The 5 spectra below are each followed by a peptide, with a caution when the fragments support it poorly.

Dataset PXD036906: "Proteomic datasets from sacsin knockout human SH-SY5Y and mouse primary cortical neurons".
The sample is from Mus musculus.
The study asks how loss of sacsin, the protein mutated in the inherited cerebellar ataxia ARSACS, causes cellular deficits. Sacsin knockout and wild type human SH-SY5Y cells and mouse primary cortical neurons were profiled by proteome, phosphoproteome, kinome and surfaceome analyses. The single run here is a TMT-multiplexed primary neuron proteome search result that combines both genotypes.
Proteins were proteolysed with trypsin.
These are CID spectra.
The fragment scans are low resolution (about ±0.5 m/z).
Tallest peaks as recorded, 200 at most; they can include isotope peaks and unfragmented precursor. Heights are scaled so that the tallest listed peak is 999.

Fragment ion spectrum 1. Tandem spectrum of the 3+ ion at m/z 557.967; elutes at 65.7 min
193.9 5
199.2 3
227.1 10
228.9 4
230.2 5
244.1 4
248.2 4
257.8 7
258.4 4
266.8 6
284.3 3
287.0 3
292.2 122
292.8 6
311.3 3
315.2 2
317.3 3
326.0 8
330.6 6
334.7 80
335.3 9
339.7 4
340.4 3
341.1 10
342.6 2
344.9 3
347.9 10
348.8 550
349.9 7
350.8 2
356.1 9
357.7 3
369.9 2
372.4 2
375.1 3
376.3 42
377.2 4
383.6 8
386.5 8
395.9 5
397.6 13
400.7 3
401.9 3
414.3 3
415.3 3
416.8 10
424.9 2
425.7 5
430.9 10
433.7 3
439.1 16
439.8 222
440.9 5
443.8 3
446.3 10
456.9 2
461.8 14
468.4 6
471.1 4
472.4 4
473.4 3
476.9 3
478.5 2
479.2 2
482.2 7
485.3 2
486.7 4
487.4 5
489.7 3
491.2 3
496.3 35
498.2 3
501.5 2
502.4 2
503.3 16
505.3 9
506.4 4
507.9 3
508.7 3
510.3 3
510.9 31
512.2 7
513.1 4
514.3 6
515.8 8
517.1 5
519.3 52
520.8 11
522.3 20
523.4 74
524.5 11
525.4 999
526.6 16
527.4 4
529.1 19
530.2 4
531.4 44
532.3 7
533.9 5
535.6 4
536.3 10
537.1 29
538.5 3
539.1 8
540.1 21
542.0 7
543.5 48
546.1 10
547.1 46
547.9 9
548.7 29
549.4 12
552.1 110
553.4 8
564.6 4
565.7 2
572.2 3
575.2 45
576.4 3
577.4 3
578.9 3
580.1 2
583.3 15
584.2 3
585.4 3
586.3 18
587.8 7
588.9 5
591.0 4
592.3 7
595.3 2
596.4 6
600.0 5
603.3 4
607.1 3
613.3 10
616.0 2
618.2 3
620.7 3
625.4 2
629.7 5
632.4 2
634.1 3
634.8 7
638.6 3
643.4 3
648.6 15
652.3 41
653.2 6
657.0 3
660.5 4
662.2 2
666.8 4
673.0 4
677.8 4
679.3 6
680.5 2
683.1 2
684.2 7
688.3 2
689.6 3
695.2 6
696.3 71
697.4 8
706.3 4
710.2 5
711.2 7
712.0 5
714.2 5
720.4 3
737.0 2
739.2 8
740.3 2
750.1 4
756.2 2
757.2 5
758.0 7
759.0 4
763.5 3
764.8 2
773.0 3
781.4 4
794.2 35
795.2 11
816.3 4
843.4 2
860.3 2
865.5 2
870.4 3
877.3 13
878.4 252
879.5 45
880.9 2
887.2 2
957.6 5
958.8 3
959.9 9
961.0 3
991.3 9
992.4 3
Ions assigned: 376.3 is y1, 523.4 is y2, 652.3 is y3, 878.4 is y5, 439.8 is y5²⁺, 794.2 is b4, 510.9 is b6²⁺, 575.2 is b7²⁺, 292.2 is b3-H3PO4²⁺, 696.3 is b4-H3PO4, 348.8 is b4-H3PO4²⁺, 525.4 is precursor-H3PO4³⁺, 552.1 is precursor-H2O³⁺, 377.2 is y1 iso1, 524.5 is y2 iso1, 653.2 is y3 iso1, 697.4 is b4-H3PO4 iso1, 795.2 is b4 iso1, 879.5 is y5 iso1
First choice: [+229.1629]-RQS[+79.9663]IPEEFK[+229.1629] (very likely)
Bonds covered: 4 of 8; Protein: Glutamate receptor-interacting protein 1 (Grip1, Q925T6); Residues whose order the peaks leave open: R1-I4, P5-E6

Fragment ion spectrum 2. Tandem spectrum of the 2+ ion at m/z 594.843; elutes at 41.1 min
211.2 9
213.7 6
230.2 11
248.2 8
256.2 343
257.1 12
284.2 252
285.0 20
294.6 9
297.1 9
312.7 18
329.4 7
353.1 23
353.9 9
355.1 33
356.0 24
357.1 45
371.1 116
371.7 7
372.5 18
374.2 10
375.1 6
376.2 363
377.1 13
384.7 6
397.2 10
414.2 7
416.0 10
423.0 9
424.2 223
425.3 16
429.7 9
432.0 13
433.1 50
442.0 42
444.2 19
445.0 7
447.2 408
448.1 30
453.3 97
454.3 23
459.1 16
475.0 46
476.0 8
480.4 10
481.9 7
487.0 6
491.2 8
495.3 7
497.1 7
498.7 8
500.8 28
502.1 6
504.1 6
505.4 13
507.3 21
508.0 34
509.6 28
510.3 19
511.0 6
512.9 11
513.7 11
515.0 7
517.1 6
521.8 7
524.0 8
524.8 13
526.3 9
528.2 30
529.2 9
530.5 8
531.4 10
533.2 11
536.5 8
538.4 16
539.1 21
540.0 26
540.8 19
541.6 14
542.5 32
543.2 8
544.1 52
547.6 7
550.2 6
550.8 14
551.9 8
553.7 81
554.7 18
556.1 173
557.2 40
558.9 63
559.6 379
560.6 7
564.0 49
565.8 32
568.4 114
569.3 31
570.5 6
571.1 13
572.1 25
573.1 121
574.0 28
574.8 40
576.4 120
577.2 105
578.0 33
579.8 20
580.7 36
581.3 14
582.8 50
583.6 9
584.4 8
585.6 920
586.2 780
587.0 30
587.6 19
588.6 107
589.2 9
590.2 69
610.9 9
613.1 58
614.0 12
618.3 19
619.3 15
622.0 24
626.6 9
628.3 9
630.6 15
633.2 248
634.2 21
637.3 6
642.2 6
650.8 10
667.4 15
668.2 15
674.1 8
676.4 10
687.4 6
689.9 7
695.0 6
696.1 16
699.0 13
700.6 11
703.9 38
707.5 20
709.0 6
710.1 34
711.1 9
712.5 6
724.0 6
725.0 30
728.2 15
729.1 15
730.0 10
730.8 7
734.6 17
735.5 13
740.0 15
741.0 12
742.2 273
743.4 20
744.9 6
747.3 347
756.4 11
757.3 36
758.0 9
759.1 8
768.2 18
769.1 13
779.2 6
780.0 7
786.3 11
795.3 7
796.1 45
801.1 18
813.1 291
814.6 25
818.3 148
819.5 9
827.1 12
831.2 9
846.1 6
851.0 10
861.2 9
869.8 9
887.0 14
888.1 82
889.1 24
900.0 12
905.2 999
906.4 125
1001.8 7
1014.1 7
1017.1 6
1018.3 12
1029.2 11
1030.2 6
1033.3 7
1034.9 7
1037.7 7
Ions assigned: none made
First choice: unassigned

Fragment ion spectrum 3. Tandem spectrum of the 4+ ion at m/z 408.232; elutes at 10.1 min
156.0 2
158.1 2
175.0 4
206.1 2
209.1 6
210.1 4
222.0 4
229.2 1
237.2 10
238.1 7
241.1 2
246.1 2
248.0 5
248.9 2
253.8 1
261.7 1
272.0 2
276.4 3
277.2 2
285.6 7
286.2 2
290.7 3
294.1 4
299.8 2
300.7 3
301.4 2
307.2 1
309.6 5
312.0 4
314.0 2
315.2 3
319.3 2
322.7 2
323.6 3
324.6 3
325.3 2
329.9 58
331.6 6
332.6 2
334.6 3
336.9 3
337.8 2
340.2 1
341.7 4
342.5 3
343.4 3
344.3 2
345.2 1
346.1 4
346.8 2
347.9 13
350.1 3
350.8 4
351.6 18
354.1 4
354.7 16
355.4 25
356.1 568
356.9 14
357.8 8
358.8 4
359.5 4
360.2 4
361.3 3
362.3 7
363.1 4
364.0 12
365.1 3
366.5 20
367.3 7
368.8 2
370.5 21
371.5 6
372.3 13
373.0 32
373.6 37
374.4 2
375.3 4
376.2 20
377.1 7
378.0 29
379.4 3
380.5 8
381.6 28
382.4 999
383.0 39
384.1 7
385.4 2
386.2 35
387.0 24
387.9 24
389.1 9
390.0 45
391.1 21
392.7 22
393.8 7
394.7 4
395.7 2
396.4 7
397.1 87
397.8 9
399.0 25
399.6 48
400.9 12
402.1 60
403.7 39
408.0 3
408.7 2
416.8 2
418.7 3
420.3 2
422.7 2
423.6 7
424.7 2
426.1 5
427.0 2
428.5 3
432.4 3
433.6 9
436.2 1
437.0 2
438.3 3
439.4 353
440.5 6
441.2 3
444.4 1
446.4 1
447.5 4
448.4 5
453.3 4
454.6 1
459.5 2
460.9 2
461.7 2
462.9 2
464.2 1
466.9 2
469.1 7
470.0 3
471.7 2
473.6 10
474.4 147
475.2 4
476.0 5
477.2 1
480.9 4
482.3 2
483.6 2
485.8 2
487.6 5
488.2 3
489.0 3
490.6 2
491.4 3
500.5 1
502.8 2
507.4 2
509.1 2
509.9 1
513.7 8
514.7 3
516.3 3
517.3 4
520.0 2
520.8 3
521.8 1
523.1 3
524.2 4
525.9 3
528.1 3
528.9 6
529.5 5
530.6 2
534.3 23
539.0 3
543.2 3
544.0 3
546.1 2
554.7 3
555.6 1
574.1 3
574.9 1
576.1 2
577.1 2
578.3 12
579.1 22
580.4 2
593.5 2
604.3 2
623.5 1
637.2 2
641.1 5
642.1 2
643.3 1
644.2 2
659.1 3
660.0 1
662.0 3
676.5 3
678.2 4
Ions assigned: none made
First choice: no confident match

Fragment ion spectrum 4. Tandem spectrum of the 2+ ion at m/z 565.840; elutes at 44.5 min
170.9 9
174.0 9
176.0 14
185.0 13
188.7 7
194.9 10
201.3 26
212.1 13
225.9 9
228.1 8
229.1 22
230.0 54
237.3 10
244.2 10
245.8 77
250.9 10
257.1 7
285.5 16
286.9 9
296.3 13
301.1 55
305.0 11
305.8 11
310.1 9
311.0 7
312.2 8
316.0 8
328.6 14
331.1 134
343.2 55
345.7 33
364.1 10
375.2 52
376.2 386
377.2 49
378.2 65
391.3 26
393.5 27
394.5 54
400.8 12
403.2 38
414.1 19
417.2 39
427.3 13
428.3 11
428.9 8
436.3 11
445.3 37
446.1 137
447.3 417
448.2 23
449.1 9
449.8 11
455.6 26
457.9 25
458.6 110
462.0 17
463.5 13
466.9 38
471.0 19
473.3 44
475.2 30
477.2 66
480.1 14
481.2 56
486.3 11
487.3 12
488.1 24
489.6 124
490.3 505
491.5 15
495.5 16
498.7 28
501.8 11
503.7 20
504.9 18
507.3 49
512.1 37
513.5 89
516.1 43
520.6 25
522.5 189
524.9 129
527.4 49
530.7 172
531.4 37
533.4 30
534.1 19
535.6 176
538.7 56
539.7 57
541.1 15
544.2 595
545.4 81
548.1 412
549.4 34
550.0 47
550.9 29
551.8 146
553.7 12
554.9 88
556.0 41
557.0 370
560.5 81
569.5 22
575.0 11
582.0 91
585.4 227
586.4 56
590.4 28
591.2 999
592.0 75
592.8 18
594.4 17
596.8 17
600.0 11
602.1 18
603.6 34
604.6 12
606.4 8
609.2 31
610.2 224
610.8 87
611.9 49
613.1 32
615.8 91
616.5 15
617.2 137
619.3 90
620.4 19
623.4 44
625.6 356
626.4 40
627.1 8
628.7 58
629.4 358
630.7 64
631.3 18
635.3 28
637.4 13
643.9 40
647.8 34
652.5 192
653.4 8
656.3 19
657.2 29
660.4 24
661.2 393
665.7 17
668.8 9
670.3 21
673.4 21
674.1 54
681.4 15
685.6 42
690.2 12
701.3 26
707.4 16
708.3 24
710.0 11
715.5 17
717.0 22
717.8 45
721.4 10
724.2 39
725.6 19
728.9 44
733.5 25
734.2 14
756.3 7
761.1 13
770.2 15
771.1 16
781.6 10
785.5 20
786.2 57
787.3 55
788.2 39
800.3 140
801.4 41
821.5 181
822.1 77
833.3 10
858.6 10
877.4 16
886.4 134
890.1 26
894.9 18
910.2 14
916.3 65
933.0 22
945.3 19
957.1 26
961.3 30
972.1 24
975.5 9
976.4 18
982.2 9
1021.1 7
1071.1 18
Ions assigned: none made
First choice: unassigned

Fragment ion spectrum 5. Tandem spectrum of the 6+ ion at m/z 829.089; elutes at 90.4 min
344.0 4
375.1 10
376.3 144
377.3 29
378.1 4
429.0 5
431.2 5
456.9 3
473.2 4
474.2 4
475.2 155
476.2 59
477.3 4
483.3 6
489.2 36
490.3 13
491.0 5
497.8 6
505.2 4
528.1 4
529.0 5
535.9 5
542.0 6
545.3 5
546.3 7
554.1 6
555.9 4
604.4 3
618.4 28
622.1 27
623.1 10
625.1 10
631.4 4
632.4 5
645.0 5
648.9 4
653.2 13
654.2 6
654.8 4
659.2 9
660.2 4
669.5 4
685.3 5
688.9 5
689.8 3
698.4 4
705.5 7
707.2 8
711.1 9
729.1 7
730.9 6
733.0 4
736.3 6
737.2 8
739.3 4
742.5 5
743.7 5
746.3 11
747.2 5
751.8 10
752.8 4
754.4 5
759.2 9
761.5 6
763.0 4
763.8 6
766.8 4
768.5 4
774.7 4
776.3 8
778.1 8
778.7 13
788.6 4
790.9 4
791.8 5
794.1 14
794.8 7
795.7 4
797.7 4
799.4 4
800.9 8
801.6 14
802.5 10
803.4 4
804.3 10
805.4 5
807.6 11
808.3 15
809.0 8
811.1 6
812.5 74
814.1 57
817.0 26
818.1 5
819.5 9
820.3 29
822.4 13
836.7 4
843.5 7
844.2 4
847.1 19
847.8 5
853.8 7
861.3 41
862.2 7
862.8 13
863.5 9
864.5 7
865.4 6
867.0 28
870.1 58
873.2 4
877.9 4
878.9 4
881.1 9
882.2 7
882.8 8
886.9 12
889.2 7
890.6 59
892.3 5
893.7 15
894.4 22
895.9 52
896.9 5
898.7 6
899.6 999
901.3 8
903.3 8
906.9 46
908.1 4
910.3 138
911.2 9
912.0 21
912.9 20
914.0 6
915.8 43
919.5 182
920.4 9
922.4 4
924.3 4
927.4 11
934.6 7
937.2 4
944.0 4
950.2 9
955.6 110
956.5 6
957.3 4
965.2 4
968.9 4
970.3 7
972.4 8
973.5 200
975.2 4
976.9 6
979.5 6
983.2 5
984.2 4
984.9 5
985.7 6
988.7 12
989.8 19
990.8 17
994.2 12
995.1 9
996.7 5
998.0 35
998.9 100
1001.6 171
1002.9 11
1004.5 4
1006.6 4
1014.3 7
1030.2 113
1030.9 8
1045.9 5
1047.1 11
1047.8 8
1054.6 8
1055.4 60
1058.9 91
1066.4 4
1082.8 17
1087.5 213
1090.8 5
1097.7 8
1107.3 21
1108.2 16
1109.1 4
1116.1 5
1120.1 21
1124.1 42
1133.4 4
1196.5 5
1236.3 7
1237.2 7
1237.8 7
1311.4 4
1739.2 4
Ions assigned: none made
First choice: unassigned